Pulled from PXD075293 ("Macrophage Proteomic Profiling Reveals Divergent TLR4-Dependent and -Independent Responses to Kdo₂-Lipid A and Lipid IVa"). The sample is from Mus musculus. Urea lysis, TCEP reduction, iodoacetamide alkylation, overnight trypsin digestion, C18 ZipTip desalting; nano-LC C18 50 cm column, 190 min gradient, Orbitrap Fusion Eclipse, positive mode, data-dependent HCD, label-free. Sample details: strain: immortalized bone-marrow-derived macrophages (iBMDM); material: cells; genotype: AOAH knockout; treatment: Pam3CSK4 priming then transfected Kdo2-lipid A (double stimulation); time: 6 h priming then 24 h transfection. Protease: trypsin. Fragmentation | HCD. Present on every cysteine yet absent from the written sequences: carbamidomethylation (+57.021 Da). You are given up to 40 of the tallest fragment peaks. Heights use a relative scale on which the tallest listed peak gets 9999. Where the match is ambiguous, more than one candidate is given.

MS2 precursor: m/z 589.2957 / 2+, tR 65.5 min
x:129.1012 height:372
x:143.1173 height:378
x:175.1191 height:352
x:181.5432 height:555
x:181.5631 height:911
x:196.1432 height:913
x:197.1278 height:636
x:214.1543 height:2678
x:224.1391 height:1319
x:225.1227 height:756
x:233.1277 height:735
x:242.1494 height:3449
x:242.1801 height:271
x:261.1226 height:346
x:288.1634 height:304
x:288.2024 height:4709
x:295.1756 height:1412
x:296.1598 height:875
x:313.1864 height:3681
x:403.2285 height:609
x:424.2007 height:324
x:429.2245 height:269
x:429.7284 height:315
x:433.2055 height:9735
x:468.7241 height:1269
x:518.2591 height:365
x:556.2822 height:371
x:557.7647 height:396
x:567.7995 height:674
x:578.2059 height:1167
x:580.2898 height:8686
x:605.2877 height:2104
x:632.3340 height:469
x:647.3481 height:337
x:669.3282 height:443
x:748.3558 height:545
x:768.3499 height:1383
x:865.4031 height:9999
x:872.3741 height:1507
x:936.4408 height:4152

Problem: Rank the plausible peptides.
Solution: QLAPYSDDLR
Probability: 0.99

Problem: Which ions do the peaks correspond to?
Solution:
  175.12 y1
  214.15 a2
  224.14 b2-18
  225.12 b2-17
  233.13 internal PY-28
  242.15 b2
  261.12 internal PY
  288.20 y2
  295.18 b3-18
  296.16 b3-17
  313.19 b3
  403.23 y3
  424.20 y7-18^2
  433.21 y7^2
  468.72 y8^2
  518.26 y4
  578.21 internal PYSDD
  580.29 parent-18^2
  605.29 y5
  768.35 y6
  865.40 y7
  872.37 b8-18
  936.44 y8